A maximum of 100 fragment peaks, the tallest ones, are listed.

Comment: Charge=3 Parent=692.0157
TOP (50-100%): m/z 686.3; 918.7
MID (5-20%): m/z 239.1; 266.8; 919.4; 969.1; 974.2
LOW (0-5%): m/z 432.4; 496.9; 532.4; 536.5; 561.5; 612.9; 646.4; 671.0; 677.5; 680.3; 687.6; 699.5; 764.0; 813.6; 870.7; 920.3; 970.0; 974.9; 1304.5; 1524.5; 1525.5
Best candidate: HTPLVEFEEEESDK[TMT6plex]R 99%
PTMs: a TMT 6/10/11-plex tag on K14
Chemical formula: C87[13C]4H141N22[15N]O32
Calculated monoisotopic mass: 2073.0218 Da
Matched intensity: 81%
Backbone bonds with an ion: 5 of 14
Protein: Methylcrotonoyl-CoA carboxylase subunit alpha, mitochondrial (MCCC1, Q96RQ3)
Residues: 708-722
Precursor neutral mass: 2073.025 Da
Annotated peaks:
b2: 239.1
y2++: 266.8
y5++: 432.4
y6++: 496.9
y2: 532.4
y14+++: 646.4
prec-H2O+++: 686.3
y13++: 918.7
y14++: 969.1
b13-H2O: 1524.5
b13-H2O isotope: 1525.5

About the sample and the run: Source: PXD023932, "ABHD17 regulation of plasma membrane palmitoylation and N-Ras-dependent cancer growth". The sample under study is from Homo sapiens. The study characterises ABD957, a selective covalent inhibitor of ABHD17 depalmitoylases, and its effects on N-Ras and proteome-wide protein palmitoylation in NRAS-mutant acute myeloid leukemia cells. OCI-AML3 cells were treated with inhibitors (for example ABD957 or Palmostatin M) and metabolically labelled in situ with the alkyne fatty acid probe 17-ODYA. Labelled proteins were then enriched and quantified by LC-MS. Recorded for this sample: strain: OCI-AML3; material: cells. The peptides come from proteins digested with trypsin. These are CID spectra. Low-resolution MS/MS; allow 0.5 m/z on fragment masses.